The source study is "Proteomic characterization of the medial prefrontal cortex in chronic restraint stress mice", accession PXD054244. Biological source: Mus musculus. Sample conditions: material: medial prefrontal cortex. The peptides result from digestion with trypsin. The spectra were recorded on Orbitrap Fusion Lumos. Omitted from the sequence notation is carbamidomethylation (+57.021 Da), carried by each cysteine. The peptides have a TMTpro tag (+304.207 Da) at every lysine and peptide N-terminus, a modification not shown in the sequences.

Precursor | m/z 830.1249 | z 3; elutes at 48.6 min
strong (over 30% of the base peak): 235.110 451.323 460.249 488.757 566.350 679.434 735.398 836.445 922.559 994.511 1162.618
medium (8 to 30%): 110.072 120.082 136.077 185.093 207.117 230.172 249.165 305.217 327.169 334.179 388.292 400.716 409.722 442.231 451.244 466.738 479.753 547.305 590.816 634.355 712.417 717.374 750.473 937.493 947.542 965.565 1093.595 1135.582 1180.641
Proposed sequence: QNSTTTGVSVIMNTALDK
Estimated confidence: 99%
PTMs: only the fixed ones
Error: +1.2 ppm
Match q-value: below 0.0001
Species: Mus musculus
Measured neutral mass: 2487.353 Da
Stretches of unproven order: Q1-S3, S9-M12, N13-T14
Ions assigned:
ion	m/z
intact tag	305.217
y_1	451.323
y_2	566.350
b_3	634.355
y_3	679.434
b_4	735.398
y_4	750.473
b_5	836.445
b_6	937.493
y_6-H2O	947.542
y_6	965.565
b_7	994.511
b_8	1093.595
b_9-H2O	1162.618